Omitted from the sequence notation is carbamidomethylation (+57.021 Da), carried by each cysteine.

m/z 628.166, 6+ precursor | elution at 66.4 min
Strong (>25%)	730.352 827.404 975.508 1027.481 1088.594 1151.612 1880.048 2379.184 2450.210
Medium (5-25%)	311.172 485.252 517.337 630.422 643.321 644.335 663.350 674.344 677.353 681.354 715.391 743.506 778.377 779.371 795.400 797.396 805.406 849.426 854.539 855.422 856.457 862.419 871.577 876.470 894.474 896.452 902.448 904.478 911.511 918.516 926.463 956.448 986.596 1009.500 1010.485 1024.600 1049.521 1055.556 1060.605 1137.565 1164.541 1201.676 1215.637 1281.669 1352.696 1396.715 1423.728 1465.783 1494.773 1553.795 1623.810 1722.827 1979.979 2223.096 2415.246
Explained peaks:
- y3+, 485.252
- y5+, 643.321
- y6+, 730.352
- y7+, 827.404
- y8+, 956.448
- y9+, 1027.481
- y10+, 1164.541
- y15+, 1722.827
- y17+, 1979.979
- y19+, 2223.096
- y21+, 2379.184
- y22+, 2450.210
- b7+, 805.406
- b8+, 904.478
- b9+, 975.508
- b10+, 1088.594
- b11+, 1201.676
- b9-CH4SO+, 911.511
- b10-CH4SO+, 1024.600
- a10+, 1060.605
First choice: LM[Oxidation]SRPFGVALLIAGVDKEKGPQLYHAEPSGTFYR [confident, 99%]
Modifications: oxidation on M2 | Calculated mass: 3762.9556 Da | Bonds covered: 17 of 33 | Protein: Proteasome subunit alpha type (PUP2, Q59PZ1) | Measured neutral mass: 3762.952 Da

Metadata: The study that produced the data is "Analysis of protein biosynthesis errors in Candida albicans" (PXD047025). Sampled organism(s): Candida albicans. The protease used was trypsin. For these measurements the instrument was Q Exactive.